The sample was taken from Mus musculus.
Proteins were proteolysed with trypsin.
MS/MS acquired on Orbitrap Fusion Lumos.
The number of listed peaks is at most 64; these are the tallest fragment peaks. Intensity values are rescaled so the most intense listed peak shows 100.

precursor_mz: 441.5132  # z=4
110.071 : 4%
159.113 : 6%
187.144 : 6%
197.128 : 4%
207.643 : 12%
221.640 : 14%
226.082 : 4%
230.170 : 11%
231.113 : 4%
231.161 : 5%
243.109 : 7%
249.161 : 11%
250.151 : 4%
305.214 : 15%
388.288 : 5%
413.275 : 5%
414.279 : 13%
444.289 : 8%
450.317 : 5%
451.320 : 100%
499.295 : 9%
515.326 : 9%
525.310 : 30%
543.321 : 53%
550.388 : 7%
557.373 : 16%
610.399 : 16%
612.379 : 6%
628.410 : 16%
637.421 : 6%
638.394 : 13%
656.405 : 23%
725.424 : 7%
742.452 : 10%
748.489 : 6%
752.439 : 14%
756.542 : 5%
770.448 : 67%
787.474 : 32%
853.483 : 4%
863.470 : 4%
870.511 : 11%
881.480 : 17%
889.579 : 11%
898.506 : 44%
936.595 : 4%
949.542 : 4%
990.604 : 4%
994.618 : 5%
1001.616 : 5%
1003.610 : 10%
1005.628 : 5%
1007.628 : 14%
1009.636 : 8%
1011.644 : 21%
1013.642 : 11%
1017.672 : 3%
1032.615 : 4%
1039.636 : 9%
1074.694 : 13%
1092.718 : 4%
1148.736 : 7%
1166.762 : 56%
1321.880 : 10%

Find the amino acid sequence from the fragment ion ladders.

With m/z 441.5132 and charge 4+, the precursor has a neutral mass of 1762.024 Da.

Start at 19.018 (water plus a proton) and follow the y series from the C-terminus:
y1 451.320: +432.302 = K(+304.21)
y2 550.388: +99.068 = V
y3 637.421: +87.033 = S
Last y -> MH+ (whole peptide): 1125.61 = a gap, left open

b series (read from the N-terminus; start 1.007, a proton):
b2 543.321: +542.314 = possibly H + T, after taking off the terminal +304.21
b3 656.405: +113.084 = L/I
b4 770.448: +114.043 = N
b5 898.506: +128.058 = Q

Across the two ladders, b 898.506 to the complement of y 637.421: 228.11 = possibly D + L/I, or E + V, or M + P

These singly charged ions give only part of the sequence: [gap 542.314]LNQ[gap 228.11]SVK(tmtpro). L stands for leucine or isoleucine, which have the same mass.

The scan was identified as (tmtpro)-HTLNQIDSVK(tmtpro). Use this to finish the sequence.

542.314 Da is (tmtpro)-HT, whose residues add up to 542.314.
228.11 Da is ID, whose residues add up to 228.111.
Total: 1762.023 Da calculated, 1762.024 Da from the precursor.

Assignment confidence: 0.99
Marked peaks: immonium H at 110.07 | b1^2 at 221.64 | internal NQ at 243.11 | whole tag at 305.21 | a1 at 414.28 | y1 at 451.32 | a2 at 515.33 | b2-H2O at 525.31 | b2 at 543.32 | y2 at 550.39 | a3 at 628.41 | y3 at 637.42 | b3-H2O at 638.39 | b3 at 656.41 | a4 at 742.45 | b4 at 770.45 | a5 at 870.51 | b5-NH3 at 881.48 | b5 at 898.51